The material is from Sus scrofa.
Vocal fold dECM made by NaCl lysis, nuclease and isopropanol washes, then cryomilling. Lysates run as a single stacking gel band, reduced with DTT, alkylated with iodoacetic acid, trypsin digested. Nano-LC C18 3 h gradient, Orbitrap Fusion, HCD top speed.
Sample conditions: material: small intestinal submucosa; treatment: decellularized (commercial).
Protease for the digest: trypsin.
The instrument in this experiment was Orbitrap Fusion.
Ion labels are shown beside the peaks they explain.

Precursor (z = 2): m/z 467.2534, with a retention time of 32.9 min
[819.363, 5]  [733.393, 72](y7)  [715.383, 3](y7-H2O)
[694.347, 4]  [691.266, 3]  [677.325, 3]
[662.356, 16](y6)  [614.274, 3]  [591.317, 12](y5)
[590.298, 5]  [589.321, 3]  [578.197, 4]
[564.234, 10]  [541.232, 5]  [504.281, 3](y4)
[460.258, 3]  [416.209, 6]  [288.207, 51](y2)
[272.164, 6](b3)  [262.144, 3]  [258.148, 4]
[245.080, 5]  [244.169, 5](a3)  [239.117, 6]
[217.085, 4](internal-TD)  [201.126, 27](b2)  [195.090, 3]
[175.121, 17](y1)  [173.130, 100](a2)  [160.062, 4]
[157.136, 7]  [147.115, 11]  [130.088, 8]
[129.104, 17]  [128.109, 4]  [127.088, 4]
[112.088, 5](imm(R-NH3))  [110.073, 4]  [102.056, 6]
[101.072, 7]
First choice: TVAASTDIR, probability 0.99
Modified residues: none
Elemental formula: C38H68N12O15
Monoisotopic mass: 932.4927 Da
Intensity explained: 68%
Observed mass: 932.492 Da
Order taken from the database: T1-V2, T6-D7